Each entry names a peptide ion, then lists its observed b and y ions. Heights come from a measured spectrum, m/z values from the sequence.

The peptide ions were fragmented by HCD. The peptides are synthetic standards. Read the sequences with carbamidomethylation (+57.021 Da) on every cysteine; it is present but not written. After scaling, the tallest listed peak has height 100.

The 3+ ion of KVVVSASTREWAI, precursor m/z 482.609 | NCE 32
132.102: 100.00 = y_1
203.139: 20.37 = y_2
228.171: 11.49 = b_2
327.239: 16.44 = b_3
336.208: 0.45 = b_7 2+
388.208: 0.45 = y_6 2+
389.218: 0.61 = y_3
426.307: 13.76 = b_4
464.782: 3.55 = b_9 2+
513.340: 7.62 = b_5
529.304: 24.56 = b_10 2+
560.293: 1.95 = y_10 2+
584.377: 6.21 = b_6
609.828: 1.18 = y_11 2+
622.343: 18.26 = b_11 2+
657.862: 21.18 = b_12 2+
674.362: 2.66 = y_5
775.410: 5.19 = y_6
862.442: 8.99 = y_7
933.479: 0.98 = y_8
1020.511: 0.78 = y_9
1057.600: 3.85 = b_10

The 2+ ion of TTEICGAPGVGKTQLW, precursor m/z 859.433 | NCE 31
203.103: 7.57 = b_2
205.097: 7.67 = y_1
318.181: 10.88 = y_2
332.145: 27.91 = b_3
445.229: 10.27 = b_4
446.240: 2.60 = y_3
493.277: 2.68 = y_9 2+
547.287: 0.48 = y_4
605.260: 2.79 = b_5
637.322: 1.66 = y_12 2+
662.281: 2.15 = b_6
675.382: 3.67 = y_5
700.846: 0.77 = b_14 2+
732.404: 19.81 = y_6
757.388: 1.47 = b_15 2+
831.472: 3.11 = y_7
887.393: 0.83 = b_9
888.494: 4.03 = y_8
985.547: 100.00 = y_9
1056.584: 5.13 = y_10
1113.605: 13.88 = y_11
1272.625: 1.36 = b_13
1273.636: 17.91 = y_12
1386.720: 2.64 = y_13
1400.684: 3.07 = b_14
1515.762: 0.62 = y_14

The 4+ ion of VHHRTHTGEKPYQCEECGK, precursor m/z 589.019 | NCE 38
147.113: 57.32 = y_1
204.134: 40.62 = y_2
237.135: 100.00 = b_2
364.165: 57.08 = y_3
493.208: 26.73 = y_4
528.260: 24.17 = b_9 2+
706.314: 43.70 = y_17 3+
782.281: 56.88 = y_6
793.335: 15.34 = y_13 2+
910.339: 22.25 = y_7
1073.403: 22.12 = y_8
1170.455: 37.87 = y_9

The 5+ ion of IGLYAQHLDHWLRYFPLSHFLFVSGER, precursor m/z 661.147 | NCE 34
171.113: 30.35 = b_2
175.119: 24.69 = y_1
181.095: 1.44 = y_3 2+
284.197: 12.21 = b_3
361.183: 8.77 = y_3
448.215: 39.97 = y_4
546.285: 13.51 = y_9 2+
547.283: 50.68 = y_5
589.801: 4.47 = y_10 2+
646.343: 2.93 = y_11 2+
646.356: 2.93 = b_6
694.352: 100.00 = y_6
694.870: 6.19 = y_12 2+
718.714: 2.29 = y_17 3+
764.401: 11.10 = y_18 3+
783.408: 8.56 = b_19 3+
783.415: 8.56 = b_7
802.743: 3.72 = y_19 3+
807.436: 82.03 = y_7
832.431: 5.92 = b_20 3+
840.438: 9.68 = y_20 3+
886.124: 13.71 = y_21 3+
952.489: 9.07 = y_23 3+
954.504: 46.22 = y_8
957.494: 4.54 = b_15 2+
1006.021: 6.48 = b_16 2+
1091.563: 6.00 = y_9
1178.595: 4.56 = y_10
1203.611: 4.17 = y_19 2+

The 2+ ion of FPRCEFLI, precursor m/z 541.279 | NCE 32
132.102: 37.06 = y_1
245.186: 23.74 = y_2
345.655: 28.12 = b_5 2+
419.189: 14.64 = b_6 2+
690.303: 72.46 = b_5
837.371: 100.00 = b_6
934.482: 7.44 = y_7
950.455: 42.63 = b_7